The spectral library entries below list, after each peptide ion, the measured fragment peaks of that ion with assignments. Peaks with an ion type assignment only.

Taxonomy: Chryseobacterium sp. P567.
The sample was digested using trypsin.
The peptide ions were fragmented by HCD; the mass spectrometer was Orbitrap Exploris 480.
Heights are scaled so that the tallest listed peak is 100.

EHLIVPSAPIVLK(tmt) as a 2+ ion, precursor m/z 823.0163
110.071, 10.6 "immonium H"
211.144, 4.2 "int(PI)"
230.170, 22.2 "whole tag"
249.098, 23.9 "b2-H2O"
251.150, 3.5 "int(HL)"
256.129, 4.0 "int(PSA)"
267.108, 66.9 "b2"
310.213, 4.0 "int(IVP)"
362.182, 22.1 "b3-H2O"
376.276, 30.0 "y1"
380.193, 96.5 "b3"
465.281, 6.5 "a4"
466.264, 4.1 "int(PSAPI)"
475.267, 9.5 "b4-H2O"
489.359, 21.1 "y2"
493.276, 33.4 "b4"
564.350, 5.2 "a5"
565.332, 5.8 "int(PSAPIV)"
588.428, 18.2 "y3"
592.344, 14.4 "b5"
798.564, 38.6 "y5"
869.600, 10.5 "y6"
956.633, 7.0 "y7"
1053.685, 100.0 "y8"
1152.754, 19.2 "y9"
1265.838, 8.3 "y10"
Est. probability: 99%

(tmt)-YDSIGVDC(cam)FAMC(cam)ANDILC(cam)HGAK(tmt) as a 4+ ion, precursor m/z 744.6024
120.081, 100.0 "immonium F"
133.043, 38.2 "immonium C(cam)"
136.076, 34.4 "immonium Y"
230.170, 33.5 "whole tag"
272.123, 12.0 "int(GVD)"
276.065, 11.5 "int(DC(cam))"
376.276, 42.9 "y1"
447.312, 13.2 "y2"
461.145, 14.9 "int(C(cam)AND)"
504.334, 59.1 "y3"
508.260, 17.4 "b2"
514.299, 11.2 "y7²⁺"
595.291, 25.2 "b3"
641.393, 34.1 "y4"
664.352, 15.7 "y10²⁺"
708.374, 31.8 "b4"
765.396, 65.8 "b5"
801.423, 32.6 "y5"
809.888, 18.9 "y12²⁺"
810.388, 27.6 "y12²⁺ 13C"
845.411, 14.9 "y13²⁺"
864.466, 24.6 "b6"
914.506, 33.0 "y6"
979.492, 33.6 "b7"
1139.523, 20.3 "b8"
Est. probability: 99%

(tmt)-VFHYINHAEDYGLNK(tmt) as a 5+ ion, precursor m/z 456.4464
110.071, 59.0 "immonium H"
136.075, 100.0 "immonium Y"
230.170, 35.3 "whole tag"
252.109, 5.7 "int(NH)"
307.186, 20.3 "b3²⁺"
329.238, 8.8 "b1"
376.275, 57.0 "y1"
380.876, 13.8 "b7³⁺"
388.718, 11.7 "b4²⁺"
404.555, 8.8 "b8³⁺"
447.569, 14.7 "b9³⁺"
473.291, 34.3 "y2-NH3"
476.306, 28.6 "b2"
485.912, 64.2 "b10³⁺"
490.318, 66.8 "y2"
502.282, 20.7 "b6²⁺"
559.274, 5.9 "b12³⁺"
559.608, 8.0 "b12³⁺ 13C"
570.810, 27.2 "b7²⁺"
606.329, 15.1 "b8²⁺"
613.365, 24.9 "b3"
670.851, 11.0 "b9²⁺"
719.852, 7.9 "b10-NH3²⁺"
728.364, 46.7 "b10²⁺"
776.428, 10.2 "b4"
889.510, 10.8 "b5"
1003.554, 14.7 "b6"
Est. probability: 99%